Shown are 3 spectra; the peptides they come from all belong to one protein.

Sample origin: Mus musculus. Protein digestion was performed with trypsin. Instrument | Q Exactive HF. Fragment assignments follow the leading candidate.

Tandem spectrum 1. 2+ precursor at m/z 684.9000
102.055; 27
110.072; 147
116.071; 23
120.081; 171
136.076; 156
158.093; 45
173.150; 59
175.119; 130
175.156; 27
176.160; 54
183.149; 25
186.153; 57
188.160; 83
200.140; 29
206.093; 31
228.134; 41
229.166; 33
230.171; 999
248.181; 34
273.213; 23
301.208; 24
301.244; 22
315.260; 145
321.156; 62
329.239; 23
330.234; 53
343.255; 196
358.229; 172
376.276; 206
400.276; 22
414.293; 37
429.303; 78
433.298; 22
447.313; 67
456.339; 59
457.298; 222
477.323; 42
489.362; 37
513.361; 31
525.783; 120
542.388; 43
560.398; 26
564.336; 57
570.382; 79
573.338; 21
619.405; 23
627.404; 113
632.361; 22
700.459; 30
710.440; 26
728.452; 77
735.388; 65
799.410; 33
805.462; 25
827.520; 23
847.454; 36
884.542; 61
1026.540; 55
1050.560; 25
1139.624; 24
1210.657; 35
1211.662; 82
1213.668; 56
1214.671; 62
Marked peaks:
175.12	y1+
799.41	y7+
1026.54	y9+
343.26	b1+
457.30	b2+
570.38	b3+
627.40	b4+
728.45	b5+
827.52	b6+
884.54	b7+
158.09	y1-NH3+
321.16	y2-NH3+
710.44	b5-H2O+
315.26	a1+
429.30	a2+
542.39	a3+
700.46	a5+
120.08	imm(F)
136.08	imm(Y)
230.17	whole tag
ID: (+229.16)-LNLGTVGFYR
Confidence in the match: 99%
Other candidates: none in contention

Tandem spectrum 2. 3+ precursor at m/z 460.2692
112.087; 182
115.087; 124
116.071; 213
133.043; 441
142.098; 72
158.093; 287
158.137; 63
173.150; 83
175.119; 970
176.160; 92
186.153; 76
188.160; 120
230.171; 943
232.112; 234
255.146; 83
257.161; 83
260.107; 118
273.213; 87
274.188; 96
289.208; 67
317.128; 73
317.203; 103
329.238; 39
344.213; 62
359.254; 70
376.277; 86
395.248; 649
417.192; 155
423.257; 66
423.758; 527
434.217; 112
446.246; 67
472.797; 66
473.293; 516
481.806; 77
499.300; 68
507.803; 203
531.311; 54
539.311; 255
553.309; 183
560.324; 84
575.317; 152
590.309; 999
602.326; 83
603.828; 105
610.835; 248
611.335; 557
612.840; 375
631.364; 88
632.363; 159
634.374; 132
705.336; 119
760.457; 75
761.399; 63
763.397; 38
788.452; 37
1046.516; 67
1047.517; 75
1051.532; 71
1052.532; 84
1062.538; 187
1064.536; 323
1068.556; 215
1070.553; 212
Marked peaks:
175.12	y1+
274.19	y2+
434.22	y3+
590.31	y5+
705.34	y6+
317.20	b1+
395.25	b3++
423.76	b4++
473.29	b5++
553.31	b6++
158.09	y1-NH3+
257.16	y2-NH3+
417.19	y3-NH3+
289.21	a1+
317.13	internal GVC(+57.02)
112.09	imm(R-NH3)
133.04	imm(C(cam))
230.17	whole tag
ID: (+229.16)-SK(+229.16)DGVC(+57.02)VR
Confidence in the match: 99%
Other candidates: none in contention

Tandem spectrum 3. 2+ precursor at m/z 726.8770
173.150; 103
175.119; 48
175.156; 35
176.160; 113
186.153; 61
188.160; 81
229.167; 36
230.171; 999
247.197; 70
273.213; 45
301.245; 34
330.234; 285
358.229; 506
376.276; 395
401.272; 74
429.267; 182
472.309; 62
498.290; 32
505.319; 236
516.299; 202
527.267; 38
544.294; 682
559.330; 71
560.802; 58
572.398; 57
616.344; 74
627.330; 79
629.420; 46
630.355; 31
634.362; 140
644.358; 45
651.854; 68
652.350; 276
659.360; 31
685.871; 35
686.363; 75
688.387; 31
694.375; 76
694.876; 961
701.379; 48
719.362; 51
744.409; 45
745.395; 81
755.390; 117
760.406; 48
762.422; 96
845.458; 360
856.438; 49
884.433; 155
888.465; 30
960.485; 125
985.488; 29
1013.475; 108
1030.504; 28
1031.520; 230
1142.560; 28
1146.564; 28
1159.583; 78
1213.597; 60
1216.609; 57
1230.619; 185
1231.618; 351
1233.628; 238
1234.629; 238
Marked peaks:
376.28	y1+
505.32	y2+
634.36	y3+
762.42	y4+
358.23	b1+
429.27	b2+
544.29	b3+
744.41	y4-H2O+
745.40	y4-NH3+
845.46	y5-CH4SO+
960.49	y6-CH4SO+
1031.52	y7-CH4SO+
527.27	b3-NH3+
627.33	b4-CH4SO+
755.39	b5-CH4SO+
884.43	b6-CH4SO+
1013.48	b7-CH4SO+
330.23	a1+
401.27	a2+
516.30	a3+
694.88	p-CH4SO++
230.17	whole tag
ID: (+229.16)-QADM(+15.99)QEEK(+229.16)
Confidence in the match: 99%
Other candidates: none in contention

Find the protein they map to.
Puromycin-sensitive aminopeptidase (Npepps, Q11011).

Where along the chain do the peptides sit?
SKDGVCVR (261-268), LNLGTVGFYR (582-591), QADMQEEK (770-777).

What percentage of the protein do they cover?
3% of the sequence (26 out of 920 residues).